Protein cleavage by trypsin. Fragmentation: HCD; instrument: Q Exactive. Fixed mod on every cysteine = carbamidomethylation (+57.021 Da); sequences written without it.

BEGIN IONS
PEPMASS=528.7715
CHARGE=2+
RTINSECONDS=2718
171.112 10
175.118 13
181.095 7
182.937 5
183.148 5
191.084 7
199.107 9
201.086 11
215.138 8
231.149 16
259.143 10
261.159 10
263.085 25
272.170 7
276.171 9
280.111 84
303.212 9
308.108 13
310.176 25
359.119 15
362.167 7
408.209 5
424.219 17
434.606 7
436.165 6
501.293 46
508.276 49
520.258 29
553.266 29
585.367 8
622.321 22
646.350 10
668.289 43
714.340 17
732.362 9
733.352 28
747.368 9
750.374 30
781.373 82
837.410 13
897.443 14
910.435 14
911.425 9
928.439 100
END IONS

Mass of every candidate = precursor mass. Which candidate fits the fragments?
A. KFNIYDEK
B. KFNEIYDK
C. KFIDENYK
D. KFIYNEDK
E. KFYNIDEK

Which one? C, KFIDENYK. Match counts for b and y ions: 4 for A, 4 for B, 9 for C, 5 for D and 4 for E.

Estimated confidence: near certain, 99%
Annotation:
  928.439 y7
  781.373 y6
  668.289 y5
  520.258 p-NH3^2
  553.266 y4
  310.176 y2
  424.219 y3
  359.119 int(DEN)
  910.435 b7
  259.143 b2-NH3
  261.159 int(FI)
  747.368 b6
  276.171 b2
Apparently also in the isolation window: CFQNPTYK [z=2] - b2 308.108, b3 436.165, y4 508.276, y5 622.321, y6 750.374, y7 897.443